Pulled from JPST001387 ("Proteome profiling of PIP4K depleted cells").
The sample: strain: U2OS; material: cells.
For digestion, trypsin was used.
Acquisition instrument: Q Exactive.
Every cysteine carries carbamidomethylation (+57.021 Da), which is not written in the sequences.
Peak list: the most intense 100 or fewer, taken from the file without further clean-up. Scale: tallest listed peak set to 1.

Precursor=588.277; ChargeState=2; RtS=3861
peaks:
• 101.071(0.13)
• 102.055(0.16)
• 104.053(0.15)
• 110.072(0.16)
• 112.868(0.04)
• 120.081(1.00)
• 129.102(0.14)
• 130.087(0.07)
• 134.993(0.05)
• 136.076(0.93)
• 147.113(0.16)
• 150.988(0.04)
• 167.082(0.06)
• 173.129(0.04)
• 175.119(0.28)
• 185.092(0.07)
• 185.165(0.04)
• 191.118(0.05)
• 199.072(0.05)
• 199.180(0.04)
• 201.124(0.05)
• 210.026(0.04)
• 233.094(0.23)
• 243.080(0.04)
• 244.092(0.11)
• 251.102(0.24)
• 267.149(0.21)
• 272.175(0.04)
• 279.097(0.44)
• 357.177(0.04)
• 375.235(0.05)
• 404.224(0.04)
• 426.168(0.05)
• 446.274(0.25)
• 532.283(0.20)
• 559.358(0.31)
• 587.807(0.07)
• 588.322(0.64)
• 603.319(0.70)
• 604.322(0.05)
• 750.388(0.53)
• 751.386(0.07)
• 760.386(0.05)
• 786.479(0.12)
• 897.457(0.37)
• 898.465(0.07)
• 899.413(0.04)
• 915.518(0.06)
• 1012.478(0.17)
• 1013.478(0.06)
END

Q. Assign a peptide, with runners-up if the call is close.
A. YDFFAQQTR
Confidence: very high, 99%
Could also be: -

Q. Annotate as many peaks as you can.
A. {"101.071": "imm(Q)", "120.081": "imm(F)", "136.076": "imm(Y)", "175.119": "y1", "251.102": "a2", "279.097": "b2", "404.224": "y3", "426.168": "b3", "532.283": "y4", "603.319": "y5", "604.322": "y5 13C", "750.388": "y6", "751.386": "y6 13C", "897.457": "y7", "898.465": "y7 13C", "1012.478": "y8", "1013.478": "y8 13C"}

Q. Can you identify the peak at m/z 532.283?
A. m/z: 532.283 | Ion: y4 | Description: the last 4 residues (QQTR), charge 1+